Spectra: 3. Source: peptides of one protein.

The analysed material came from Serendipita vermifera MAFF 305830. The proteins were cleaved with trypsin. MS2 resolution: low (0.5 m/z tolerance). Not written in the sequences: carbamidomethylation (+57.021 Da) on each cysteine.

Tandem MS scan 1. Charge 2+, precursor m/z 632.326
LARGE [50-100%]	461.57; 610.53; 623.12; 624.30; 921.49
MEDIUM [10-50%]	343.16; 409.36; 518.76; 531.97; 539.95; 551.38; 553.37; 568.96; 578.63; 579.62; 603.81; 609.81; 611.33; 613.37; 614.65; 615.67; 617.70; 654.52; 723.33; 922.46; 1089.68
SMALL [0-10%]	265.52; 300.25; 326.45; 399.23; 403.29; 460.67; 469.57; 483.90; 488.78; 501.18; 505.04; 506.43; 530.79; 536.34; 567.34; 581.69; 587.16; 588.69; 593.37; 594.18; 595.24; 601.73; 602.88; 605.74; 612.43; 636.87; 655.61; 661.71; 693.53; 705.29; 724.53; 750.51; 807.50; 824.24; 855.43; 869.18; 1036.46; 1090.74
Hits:
1. LNDPTIGGSPHR - firm
Fragment assignments: 409.36 y3, 553.37 y5, 610.53 y6, 723.33 y7, 921.49 y9, 461.57 y9^2, 1036.46 y10, 518.76 y10^2, 343.16 b3, 654.52 b6, 855.43 b9, 1089.68 b11, 536.34 y5-NH3, 593.37 y6-NH3, 807.50 y8-NH3, 693.53 b7-H2O, 750.51 b8-H2O, 623.12 prec-H2O^2, 655.61 b6 M+1, 922.46 y9 M+1, 1090.74 b11 M+1

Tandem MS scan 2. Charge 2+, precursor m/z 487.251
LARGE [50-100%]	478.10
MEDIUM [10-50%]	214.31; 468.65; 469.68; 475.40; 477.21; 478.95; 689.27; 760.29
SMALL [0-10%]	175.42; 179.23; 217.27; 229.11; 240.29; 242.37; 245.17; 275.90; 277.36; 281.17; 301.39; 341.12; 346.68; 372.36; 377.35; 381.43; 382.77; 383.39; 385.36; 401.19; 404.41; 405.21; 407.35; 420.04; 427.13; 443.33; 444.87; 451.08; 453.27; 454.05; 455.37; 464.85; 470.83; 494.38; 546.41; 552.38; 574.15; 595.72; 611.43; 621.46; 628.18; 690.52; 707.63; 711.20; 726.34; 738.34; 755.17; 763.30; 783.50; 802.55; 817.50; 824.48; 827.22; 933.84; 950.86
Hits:
1. VNADVEAGAK - firm
Fragment assignments: 475.40 y5, 574.15 y6, 689.27 y7, 760.29 y8, 214.31 b2, 628.18 b6, 827.22 b9, 738.34 b8-H2O, 478.10 prec-H2O^2

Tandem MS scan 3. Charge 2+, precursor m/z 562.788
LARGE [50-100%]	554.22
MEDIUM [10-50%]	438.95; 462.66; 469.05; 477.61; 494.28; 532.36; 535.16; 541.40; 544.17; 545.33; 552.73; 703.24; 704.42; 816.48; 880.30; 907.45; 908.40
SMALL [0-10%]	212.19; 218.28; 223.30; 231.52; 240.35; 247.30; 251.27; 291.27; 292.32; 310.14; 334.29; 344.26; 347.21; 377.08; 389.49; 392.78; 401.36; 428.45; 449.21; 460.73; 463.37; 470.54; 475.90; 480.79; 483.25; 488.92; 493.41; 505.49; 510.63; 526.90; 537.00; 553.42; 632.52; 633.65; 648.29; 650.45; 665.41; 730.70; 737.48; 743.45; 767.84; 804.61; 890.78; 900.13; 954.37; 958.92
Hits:
1. NGHIAGDLEAK - firm
Fragment assignments: 218.28 y2, 347.21 y3, 703.24 y7, 816.48 y8, 477.61 y9^2, 493.41 b5, 665.41 b7, 907.45 b9, 291.27 b3-H2O, 532.36 b6-H2O, 648.29 b7-NH3, 554.22 prec-H2O^2, 704.42 y7 M+1, 908.40 b9 M+1

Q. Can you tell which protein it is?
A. Voltage-dependent ion-selective channel (M408DRAFT_69877, A0A0C2WQD4).

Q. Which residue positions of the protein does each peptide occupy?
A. NGHIAGDLEAK (55-65), VNADVEAGAK (202-211), LNDPTIGGSPHR (274-285).

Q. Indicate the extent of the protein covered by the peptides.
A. Together they cover 33 out of 294 residues (11%).